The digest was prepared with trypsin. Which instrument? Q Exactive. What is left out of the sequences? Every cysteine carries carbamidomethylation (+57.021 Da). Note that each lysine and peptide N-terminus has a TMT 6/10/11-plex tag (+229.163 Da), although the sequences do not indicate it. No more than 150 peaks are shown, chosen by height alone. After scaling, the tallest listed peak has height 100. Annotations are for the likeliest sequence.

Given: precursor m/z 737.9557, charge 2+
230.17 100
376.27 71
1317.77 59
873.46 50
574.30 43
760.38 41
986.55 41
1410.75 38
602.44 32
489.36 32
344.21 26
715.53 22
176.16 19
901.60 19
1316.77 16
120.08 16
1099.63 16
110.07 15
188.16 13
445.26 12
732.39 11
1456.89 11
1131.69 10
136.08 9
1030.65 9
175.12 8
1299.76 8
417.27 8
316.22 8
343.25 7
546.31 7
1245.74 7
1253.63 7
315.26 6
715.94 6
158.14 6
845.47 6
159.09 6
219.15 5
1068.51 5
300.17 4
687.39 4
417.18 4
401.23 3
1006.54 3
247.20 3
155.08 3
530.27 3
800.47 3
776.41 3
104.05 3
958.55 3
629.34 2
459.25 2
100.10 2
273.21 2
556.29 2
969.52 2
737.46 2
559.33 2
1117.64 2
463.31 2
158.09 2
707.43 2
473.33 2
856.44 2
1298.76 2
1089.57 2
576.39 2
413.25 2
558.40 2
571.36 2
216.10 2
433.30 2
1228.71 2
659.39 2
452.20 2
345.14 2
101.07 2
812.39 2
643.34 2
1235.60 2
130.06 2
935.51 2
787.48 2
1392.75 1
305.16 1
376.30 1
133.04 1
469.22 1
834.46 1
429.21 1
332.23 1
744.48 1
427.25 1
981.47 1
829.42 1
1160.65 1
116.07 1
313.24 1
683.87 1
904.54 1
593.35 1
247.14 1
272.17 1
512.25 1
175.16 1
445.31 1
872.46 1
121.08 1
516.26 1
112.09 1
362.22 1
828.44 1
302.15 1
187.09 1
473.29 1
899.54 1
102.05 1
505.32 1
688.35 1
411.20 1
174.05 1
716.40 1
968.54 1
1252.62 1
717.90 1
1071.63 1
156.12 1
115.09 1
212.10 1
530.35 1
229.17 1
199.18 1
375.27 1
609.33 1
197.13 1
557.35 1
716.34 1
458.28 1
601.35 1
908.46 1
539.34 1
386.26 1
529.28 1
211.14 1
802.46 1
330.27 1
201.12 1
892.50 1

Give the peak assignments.
376.27 is y1 +K; 489.36 is y2 +I; 602.44 is y3 +L; 715.53 is y4 +L; 901.60 is y5 +W; 1030.65 is y6 +E; 1131.69 is y7 +T; 344.21 is b1 +N; 445.26 is b2 +T; 574.30 is b3 +E; 760.38 is b4 +W; 873.46 is b5 +L; 986.55 is b6 +L; 1099.63 is b7 +I; 557.35 is y7-H2O 2+; 427.25 is b2-H2O; 556.29 is b3-H2O; 856.44 is b5-NH3; 968.54 is b6-H2O; 969.52 is b6-NH3; 316.22 is a1; 417.27 is a2; 546.31 is a3; 732.39 is a4; 845.47 is a5; 958.55 is a6; 1071.63 is a7; 272.17 is internal WL-CO; 300.17 is internal WL; 411.20 is internal EWL-H2O; 413.25 is internal WLL; 417.18 is internal TEW; 429.21 is internal EWL; 102.05 is imm E; 159.09 is imm W; 230.17 is tag ion

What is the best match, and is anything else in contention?
NTEWLLIK
Confidence in the match: high
Not ruled out: nothing close

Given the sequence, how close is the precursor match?
theoretical_mz=737.9553; error=+0.5 ppm.

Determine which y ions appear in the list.
y1, y2, y3, y4, y5, y6 and y7.

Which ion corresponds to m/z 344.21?
The peak at m/z 344.21 is assigned to b1, which represents the first residue (N), charge 1+.